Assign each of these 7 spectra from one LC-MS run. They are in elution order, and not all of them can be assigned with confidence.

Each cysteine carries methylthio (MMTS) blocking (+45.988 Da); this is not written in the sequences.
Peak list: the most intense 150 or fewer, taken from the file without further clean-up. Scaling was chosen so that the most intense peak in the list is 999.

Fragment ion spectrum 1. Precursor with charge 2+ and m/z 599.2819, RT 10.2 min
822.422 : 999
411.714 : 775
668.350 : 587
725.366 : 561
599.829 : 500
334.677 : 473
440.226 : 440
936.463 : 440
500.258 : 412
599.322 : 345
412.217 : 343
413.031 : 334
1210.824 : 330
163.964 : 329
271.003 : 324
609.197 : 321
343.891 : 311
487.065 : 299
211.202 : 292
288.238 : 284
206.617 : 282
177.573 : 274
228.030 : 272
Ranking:
1) SSSGGPGPASHTR, high
Mods: none
Mass error: -3.5 ppm
Share of listed intensity explained: 53%
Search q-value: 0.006
From protein: RRM domain-containing protein (AXG93_3617s1200, A0A176WDB5)
Organism: Marchantia polymorpha
Precursor neutral mass: 1196.549 Da
Order taken from the database: P8-A9, S10-R13
Annotation:
- y8, 822.42
- y8++, 411.71
- y6, 668.35
- y7, 725.37
- y6++, 334.68
- y9++, 440.23
- y10, 936.46
- y4, 500.26
- y8++ isotope, 412.22

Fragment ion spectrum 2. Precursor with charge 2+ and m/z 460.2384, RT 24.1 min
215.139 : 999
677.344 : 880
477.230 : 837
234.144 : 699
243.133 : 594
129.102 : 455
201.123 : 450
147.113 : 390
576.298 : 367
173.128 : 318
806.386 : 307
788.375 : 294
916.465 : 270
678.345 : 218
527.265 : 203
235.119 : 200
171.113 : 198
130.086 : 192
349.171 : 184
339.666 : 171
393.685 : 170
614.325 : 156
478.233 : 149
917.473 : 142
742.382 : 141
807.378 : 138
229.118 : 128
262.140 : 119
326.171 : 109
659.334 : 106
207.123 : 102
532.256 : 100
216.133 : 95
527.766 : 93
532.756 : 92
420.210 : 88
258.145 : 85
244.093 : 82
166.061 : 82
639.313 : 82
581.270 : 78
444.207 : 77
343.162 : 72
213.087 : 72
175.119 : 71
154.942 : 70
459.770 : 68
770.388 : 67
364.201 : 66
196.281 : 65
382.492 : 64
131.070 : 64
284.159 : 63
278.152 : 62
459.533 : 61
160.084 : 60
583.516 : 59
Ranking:
1) IETVGADSK, high
Mods: none
Mass error: -3.9 ppm
Share of listed intensity explained: 69%
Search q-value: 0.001
Precursor neutral mass: 918.462 Da
Order taken from the database: none
Annotation:
- a2, 215.14
- y7, 677.34
- y5, 477.23
- y2, 234.14
- b2, 243.13
- y1-H2O, 129.10
- TV internal, 201.12
- y1, 147.11
- y6, 576.30
- TV-CO internal, 173.13
- y8, 806.39
- y8-H2O, 788.38
- y7 isotope, 678.35
- y1-NH3, 130.09
- y3, 349.17
- y5 isotope, 478.23
- b3-H2O, 326.17
- y7-H2O, 659.33
- y2-H2O, 216.13
- y4, 420.21
- TVG internal, 258.15
- GAD internal, 244.09
- VGAD internal, 343.16

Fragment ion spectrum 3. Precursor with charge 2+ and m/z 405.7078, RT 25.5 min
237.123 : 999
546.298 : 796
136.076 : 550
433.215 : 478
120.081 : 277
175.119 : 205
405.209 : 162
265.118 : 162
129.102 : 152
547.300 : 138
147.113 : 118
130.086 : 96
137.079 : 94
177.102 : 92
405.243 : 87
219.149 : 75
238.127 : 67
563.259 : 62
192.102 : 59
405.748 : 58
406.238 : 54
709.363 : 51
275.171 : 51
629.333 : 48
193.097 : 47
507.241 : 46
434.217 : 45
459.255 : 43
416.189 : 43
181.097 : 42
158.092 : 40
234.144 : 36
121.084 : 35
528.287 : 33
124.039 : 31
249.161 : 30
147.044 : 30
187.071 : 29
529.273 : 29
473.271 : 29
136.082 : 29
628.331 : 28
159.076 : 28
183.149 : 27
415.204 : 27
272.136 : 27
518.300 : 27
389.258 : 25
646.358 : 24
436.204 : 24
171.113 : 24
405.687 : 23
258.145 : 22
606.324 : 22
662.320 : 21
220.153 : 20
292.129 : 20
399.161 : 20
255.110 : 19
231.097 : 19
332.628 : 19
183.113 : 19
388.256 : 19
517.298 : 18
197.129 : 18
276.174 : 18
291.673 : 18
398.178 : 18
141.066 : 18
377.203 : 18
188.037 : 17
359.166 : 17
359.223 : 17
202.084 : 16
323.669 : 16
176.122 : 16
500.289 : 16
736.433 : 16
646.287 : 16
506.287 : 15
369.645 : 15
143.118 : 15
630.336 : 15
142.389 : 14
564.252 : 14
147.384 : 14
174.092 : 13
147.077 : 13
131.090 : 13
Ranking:
1) TYLGSNR, medium
Precursor neutral mass: 809.401 Da
Annotation:
- a2, 237.12
- y5, 546.30
- immonium Y, 136.08
- y4, 433.22
- y1, 175.12
- b2, 265.12
- y5 isotope, 547.30
- immonium Y isotope, 137.08
- a2 isotope, 238.13
- y6, 709.36
- y4 isotope, 434.22
- y4-NH3, 416.19
- y1-NH3, 158.09
- y5-H2O, 528.29
- y5-NH3, 529.27
- y4-H2O, 415.20
- y2-NH3, 272.14
- LG internal, 171.11
- LGS internal, 258.15
- y3-NH3, 359.17
- y1 isotope, 176.12
- LG-CO internal, 143.12

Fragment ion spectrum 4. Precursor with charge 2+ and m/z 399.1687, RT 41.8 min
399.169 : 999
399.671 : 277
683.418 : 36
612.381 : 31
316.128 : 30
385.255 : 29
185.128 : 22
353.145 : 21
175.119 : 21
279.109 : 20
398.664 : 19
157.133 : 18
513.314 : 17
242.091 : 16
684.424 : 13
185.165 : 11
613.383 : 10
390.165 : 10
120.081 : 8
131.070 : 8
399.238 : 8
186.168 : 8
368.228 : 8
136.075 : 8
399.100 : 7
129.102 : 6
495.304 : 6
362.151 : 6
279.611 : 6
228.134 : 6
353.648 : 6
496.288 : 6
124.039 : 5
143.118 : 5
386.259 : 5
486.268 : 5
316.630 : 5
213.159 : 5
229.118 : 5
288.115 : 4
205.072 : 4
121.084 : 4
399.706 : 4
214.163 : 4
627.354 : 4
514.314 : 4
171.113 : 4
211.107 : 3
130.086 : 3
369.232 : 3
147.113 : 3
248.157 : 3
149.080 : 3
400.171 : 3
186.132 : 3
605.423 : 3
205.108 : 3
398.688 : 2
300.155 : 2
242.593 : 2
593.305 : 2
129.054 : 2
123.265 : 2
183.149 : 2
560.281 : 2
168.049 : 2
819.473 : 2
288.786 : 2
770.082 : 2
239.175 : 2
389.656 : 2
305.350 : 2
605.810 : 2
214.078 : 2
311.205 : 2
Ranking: unidentified
Precursor neutral mass: 796.323 Da

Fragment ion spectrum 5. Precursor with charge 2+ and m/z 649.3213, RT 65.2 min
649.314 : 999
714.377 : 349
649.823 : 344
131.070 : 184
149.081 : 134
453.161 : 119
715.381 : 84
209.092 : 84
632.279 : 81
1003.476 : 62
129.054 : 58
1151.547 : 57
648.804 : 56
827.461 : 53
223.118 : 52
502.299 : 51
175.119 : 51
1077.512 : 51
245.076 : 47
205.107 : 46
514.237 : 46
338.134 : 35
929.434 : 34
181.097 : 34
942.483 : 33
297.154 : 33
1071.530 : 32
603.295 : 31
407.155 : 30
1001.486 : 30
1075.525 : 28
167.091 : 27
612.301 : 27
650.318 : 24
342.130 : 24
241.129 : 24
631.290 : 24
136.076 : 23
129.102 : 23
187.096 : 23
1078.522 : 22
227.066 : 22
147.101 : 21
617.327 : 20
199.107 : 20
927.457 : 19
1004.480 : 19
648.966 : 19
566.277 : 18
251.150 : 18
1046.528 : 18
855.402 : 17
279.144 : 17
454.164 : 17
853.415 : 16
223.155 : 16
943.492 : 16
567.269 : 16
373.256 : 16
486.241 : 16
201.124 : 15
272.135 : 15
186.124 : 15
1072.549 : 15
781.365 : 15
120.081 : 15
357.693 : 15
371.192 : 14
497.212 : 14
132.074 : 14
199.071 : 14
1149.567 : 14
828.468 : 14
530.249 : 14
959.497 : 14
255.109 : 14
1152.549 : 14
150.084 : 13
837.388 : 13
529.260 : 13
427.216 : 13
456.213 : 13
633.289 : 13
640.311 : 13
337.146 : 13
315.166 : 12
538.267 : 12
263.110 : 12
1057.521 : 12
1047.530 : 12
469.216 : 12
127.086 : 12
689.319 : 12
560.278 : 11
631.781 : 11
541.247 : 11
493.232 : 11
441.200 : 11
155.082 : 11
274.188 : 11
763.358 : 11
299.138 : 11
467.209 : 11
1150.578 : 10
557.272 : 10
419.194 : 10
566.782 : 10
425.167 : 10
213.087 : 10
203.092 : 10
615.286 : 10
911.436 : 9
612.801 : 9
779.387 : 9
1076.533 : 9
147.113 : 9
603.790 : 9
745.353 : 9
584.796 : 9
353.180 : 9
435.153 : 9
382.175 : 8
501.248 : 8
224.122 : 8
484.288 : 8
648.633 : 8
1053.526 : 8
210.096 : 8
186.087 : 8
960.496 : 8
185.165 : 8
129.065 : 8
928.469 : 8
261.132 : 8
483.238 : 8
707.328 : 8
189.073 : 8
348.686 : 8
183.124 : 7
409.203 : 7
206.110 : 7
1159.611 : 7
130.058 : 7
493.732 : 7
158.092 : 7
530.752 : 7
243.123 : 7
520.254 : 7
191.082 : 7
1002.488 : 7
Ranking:
1) EPEDLPDEVVR, fairly high
Mods: none
Mass error: +6.4 ppm
Share of listed intensity explained: 44%
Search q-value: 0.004
From protein: Sigma 54 modulation/S30EA ribosomal protein C-terminal domain-containing protein (AXG93_1513s1140, A0A176W9G9)
Organism: Marchantia polymorpha
Precursor neutral mass: 1296.628 Da
Order taken from the database: none
Annotation:
- p++, 649.31
- y6, 714.38
- b4-H2O, 453.16
- y6 isotope, 715.38
- b2-H2O, 209.09
- y7, 827.46
- y4, 502.30
- y1, 175.12
- b3-H2O, 338.13
- y8, 942.48
- y9, 1071.53
- PED internal, 342.13
- y5, 617.33
- a2, 199.11
- b4-H2O isotope, 454.16
- y8 isotope, 943.49
- y3, 373.26
- y6++, 357.69
- y7 isotope, 828.47
- p-H2O++, 640.31
- DLPD internal, 441.20
- y2, 274.19
- y10++, 584.80
- y4-H2O, 484.29
- y9-H2O, 1053.53
- b2-H2O isotope, 210.10
- y6-H2O++, 348.69
- y1-NH3, 158.09

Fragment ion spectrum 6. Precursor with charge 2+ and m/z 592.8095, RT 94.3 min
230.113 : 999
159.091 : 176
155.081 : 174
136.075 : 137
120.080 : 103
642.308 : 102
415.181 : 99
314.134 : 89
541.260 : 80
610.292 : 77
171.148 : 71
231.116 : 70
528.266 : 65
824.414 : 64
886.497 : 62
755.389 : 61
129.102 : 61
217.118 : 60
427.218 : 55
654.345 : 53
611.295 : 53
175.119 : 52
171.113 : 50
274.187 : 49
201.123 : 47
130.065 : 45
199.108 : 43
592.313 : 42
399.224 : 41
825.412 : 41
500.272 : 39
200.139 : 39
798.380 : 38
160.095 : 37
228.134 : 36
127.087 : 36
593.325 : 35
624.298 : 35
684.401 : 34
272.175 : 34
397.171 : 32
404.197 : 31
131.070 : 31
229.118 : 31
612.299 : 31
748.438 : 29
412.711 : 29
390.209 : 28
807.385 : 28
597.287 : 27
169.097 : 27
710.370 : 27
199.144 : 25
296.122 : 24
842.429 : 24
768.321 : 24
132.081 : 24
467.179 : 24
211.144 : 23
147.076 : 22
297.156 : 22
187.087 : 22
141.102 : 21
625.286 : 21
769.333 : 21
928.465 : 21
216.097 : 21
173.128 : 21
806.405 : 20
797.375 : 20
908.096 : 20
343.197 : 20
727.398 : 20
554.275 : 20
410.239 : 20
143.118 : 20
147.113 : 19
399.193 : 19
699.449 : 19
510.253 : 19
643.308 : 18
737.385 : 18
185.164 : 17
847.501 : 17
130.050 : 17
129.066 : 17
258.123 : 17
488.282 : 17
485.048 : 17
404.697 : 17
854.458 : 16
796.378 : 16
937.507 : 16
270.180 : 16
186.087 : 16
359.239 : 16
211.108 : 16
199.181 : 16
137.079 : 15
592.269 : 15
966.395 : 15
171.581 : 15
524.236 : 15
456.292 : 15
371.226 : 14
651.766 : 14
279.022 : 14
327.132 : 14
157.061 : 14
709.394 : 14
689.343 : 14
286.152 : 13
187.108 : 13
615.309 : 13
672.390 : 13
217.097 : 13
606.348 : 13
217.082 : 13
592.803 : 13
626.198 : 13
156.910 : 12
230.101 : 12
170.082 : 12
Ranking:
1) TPTDINISLPGG, fairly high
Mods: none
Mass error: -3.4 ppm
Share of listed intensity explained: 42%
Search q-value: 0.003
From protein: AT-hook motif nuclear-localized protein (AXG93_1774s1450, A0A176W3J4)
Organism: Marchantia polymorpha
Precursor neutral mass: 1183.604 Da
Order taken from the database: T1-P2, T3-D4, P10-G12
Annotation:
- y3, 230.11
- b6, 642.31
- b4, 415.18
- PTD internal, 314.13
- PTDIN internal, 541.26
- y3 isotope, 231.12
- b5, 528.27
- b8-H2O, 824.41
- b7, 755.39
- PTDI internal, 427.22
- PTDINI internal, 654.35
- a2, 171.11
- b2, 199.11
- b8-H2O isotope, 825.41
- a5, 500.27
- b6-H2O, 624.30
- b4-H2O, 397.17
- PTD-H2O internal, 296.12
- b8, 842.43
- b6-NH3, 625.29
- y4, 343.20
- a7, 727.40
- b5-H2O, 510.25
- b6 isotope, 643.31
- b7-H2O, 737.39

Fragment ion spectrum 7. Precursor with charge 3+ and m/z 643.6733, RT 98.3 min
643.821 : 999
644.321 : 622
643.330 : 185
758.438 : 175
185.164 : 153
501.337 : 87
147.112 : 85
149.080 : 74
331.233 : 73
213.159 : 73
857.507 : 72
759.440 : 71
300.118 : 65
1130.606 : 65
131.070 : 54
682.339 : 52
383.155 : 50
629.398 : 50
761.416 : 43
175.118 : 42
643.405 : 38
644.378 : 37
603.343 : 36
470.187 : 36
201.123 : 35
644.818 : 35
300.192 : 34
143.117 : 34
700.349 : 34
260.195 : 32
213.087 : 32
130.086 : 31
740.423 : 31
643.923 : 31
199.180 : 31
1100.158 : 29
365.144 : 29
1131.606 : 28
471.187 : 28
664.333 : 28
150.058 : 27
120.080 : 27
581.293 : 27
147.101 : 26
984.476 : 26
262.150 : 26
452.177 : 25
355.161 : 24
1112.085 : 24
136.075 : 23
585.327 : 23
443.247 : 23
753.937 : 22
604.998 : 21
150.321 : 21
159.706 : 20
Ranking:
1) IVSPDSTVSDAVEQGLAIK, high
Mods: none
Mass error: -6.3 ppm
Share of listed intensity explained: 32%
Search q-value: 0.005
From protein: Peptidase S54 rhomboid domain-containing protein (AXG93_3911s1170, A0A176W4P3)
Organism: Marchantia polymorpha
Precursor neutral mass: 1927.998 Da
Order taken from the database: I1-V2, P4-T7, S9-A11, G15-L16
Annotation:
- y7, 758.44
- a2, 185.16
- y5, 501.34
- y1, 147.11
- y3, 331.23
- b2, 213.16
- y8, 857.51
- y7 isotope, 759.44
- SPD internal, 300.12
- y11, 1130.61
- b7-H2O, 682.34
- y6, 629.40
- TV internal, 201.12
- b3, 300.19
- b7, 700.35
- y2, 260.20
- PD internal, 213.09
- y1-NH3, 130.09
- y7-H2O, 740.42
- y11 isotope, 1131.61
- b6-H2O, 581.29

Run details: Organism of origin: Marchantia polymorpha. Proteins were cut into peptides with trypsin. Instrument: Orbitrap Exploris 480 (fragmentation by HCD).